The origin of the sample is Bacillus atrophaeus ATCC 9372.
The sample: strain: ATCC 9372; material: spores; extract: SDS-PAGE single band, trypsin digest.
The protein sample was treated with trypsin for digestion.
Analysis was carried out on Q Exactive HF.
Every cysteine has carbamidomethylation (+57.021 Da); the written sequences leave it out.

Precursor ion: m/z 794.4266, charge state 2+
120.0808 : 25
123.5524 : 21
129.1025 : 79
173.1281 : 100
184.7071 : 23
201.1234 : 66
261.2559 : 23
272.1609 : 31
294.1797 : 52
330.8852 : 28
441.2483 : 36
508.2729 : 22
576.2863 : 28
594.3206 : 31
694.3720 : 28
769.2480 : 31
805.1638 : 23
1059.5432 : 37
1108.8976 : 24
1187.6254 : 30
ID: SIAEKEDKFVFFK (confident)
Calculated monoisotopic mass: 1586.8344 Da
Error: +2.6 ppm
Share of listed intensity explained: 70%
Bonds covered: 6 of 12
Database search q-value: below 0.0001
From protein: Bacillithiol system redox-active protein YtxJ (BATR1942_12690, A0ABN3ZGP4)
Location: 14-26
Taxon: Bacillus atrophaeus
Order not shown by the fragments: S1-I2, E6-V10, F12-K13
Peak labels: 120.0808 (Imm-F), 129.1025 (y1-H2O+), 173.1281 (a2+), 201.1234 (b2+), 272.1609 (b3+), 294.1797 (y2+), 441.2483 (y3+), 594.3206 (y9++), 694.3720 (y11++), 1059.5432 (y8+), 1187.6254 (y9+)